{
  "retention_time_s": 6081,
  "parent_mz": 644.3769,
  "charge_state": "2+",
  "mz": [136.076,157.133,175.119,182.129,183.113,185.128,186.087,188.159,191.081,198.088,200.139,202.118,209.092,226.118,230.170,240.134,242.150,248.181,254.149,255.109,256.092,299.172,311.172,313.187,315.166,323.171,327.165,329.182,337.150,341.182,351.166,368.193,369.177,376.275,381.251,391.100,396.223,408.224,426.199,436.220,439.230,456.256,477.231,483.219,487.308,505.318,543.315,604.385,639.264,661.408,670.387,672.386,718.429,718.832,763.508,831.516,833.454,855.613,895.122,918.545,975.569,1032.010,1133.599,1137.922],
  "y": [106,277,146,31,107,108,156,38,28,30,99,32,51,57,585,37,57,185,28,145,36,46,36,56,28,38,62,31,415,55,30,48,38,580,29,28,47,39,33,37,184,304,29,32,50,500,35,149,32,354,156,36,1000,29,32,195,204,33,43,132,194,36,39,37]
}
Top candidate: ALQGSLGGVEK(+229.16)
Conf.: confident, 99%
PTMs: a TMT 6/10/11-plex tag on K11; Chemical formula: C53[13C]4H99N14[15N]O18; Theoretical neutral mass: 1286.7397 Da; Error: -0.4 ppm; Share of listed intensity explained: 60%; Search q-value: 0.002; Source protein: E3 ubiquitin-protein ligase BRE1B (RNF40, O75150); Protein positions: 837-847; Organism: Homo sapiens; Precursor neutral mass: 1286.739 Da; Residues the ladder does not order: A1-L2
Interpreted peaks:
- 157.133: a2
- 185.128: b2
- 186.087: internal QG
- 230.170: tag ion
- 242.150: internal LQ
- 299.172: internal LQG
- 313.187: b3
- 315.166: internal GSLG
- 376.275: y1
- 439.230: b5-H2O
- 487.308: y2-H2O
- 505.318: y2
- 543.315: y9-H2O++
- 604.385: y3
- 661.408: y4
- 718.429: y5
- 831.516: y6
- 918.545: y7
- 975.569: y8

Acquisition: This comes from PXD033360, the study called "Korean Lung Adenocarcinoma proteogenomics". Source organism: Homo sapiens. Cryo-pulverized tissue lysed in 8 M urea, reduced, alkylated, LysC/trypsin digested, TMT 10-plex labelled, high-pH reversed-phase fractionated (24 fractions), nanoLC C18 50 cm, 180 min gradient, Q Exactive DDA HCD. Conditions of this sample: material: lung tissue; clinical group: never-smoker lung adenocarcinoma without EGFR or ALK alteration; extract: tryptic peptides, high-pH reversed-phase fraction, global proteome; fraction: 6. Protein digestion was performed with trypsin. The fragmentation method was HCD, and the measurements were made on Q Exactive.